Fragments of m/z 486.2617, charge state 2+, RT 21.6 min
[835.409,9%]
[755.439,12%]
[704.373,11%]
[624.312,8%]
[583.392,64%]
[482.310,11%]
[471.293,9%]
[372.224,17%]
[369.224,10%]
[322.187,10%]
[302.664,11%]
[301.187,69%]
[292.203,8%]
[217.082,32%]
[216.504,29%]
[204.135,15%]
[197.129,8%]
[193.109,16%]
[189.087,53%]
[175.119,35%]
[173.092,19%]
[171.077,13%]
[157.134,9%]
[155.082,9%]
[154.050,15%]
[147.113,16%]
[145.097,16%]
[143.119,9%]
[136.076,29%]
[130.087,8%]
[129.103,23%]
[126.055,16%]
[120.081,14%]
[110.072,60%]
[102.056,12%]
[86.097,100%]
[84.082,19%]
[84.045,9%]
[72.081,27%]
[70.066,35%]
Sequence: SEGDPLVVR, probability 0.90
Molecular formula: C41H70N12O15
Theoretical neutral mass: 970.5084 Da
Mass error: +0.5 ppm
Backbone bonds with an ion: 3 of 8
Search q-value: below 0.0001
Order not fixed by the main ion series: S1-E2, G3-D4, P5-V8
Ion assignments:
y(1)	175.119
y(5)	583.392
y(5)²⁺	292.203
y(7)	755.439
b(2)	217.082
y(7)-H2O²⁺	369.224
a(2)	189.087
imm. P	70.066
imm. V	72.081
imm. E-H2O	84.045
imm. L/I	86.097
imm. E	102.056

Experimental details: The sample material stems from Echinococcus multilocularis. Sample conditions: material: metacestode vesicle tissue; method: nanoLC C18, Q Exactive, data-dependent label-free. The peptides come from proteins digested with trypsin. Method used for fragmentation: HCD.